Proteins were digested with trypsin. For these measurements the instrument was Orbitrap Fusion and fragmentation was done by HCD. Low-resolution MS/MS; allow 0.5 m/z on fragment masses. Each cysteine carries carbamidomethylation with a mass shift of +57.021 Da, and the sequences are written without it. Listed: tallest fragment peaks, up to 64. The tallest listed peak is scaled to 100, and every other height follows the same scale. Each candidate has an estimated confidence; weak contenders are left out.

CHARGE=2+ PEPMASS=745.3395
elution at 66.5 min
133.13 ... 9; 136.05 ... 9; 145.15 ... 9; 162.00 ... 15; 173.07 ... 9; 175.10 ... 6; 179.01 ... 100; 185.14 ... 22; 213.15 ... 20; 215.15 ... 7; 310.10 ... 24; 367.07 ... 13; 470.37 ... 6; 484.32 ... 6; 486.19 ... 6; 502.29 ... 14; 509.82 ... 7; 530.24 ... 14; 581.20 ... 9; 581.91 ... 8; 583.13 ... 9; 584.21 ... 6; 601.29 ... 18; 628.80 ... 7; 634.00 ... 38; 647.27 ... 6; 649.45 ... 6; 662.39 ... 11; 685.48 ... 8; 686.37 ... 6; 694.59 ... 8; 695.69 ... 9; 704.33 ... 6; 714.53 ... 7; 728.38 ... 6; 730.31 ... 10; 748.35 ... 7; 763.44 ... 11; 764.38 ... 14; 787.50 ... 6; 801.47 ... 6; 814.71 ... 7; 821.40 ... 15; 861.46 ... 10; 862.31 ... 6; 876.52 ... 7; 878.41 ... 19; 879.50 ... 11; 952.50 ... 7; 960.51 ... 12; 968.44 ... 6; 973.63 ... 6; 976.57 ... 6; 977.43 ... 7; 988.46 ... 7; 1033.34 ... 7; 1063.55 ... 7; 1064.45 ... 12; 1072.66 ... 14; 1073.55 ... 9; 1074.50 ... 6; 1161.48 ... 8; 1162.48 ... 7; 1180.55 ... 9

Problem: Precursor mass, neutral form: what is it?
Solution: With 1.00728 as the proton mass, (m/z − 1.00728) × 2 = 1488.664 Da.

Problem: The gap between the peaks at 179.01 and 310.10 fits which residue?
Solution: Delta = 131.09; match: methionine (M) (residue mass 131.04).

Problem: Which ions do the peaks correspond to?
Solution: y1 at 179.01; y2 at 310.10; y3 at 367.07; y4 at 530.24; y9 at 1033.34; b2 at 213.15; b8 at 861.46; b9 at 960.51; b11 at 1180.55; y1-NH3 at 162.00; b7-H2O at 714.53; a2 at 185.14; a7 at 704.33; imm Y at 136.05; b8+i at 862.31

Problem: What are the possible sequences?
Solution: VIFPSTSEVYGMC
Assignment confidence: 99%
Could also be: n/a

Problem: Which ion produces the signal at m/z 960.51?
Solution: The annotation at m/z 960.51 is b9, which stands for the first 9 residues (VIFPSTSEV), charge 1+.